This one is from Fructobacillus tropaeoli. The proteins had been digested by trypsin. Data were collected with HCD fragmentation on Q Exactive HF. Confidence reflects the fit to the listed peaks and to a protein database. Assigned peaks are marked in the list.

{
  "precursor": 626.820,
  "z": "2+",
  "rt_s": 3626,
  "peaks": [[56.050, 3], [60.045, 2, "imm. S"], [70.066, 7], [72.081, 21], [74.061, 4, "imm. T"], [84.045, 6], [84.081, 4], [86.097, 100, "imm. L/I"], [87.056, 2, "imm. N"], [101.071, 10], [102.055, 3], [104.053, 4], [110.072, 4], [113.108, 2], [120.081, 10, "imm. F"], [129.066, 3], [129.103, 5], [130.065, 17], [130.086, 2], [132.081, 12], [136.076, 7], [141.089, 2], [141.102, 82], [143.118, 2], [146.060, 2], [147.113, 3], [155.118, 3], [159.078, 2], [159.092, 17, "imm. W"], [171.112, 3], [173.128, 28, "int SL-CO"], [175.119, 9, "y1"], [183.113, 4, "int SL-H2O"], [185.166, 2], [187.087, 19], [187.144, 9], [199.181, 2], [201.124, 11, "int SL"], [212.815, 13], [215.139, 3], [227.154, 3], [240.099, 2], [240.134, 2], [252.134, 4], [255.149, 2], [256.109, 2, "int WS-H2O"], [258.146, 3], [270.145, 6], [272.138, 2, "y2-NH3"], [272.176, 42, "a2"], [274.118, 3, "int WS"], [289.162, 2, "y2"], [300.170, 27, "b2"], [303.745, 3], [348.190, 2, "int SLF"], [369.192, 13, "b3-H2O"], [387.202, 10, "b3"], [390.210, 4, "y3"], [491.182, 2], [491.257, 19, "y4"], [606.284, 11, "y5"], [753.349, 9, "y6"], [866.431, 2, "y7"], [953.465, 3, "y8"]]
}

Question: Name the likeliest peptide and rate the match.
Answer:
  LWSLFDTTNR (high)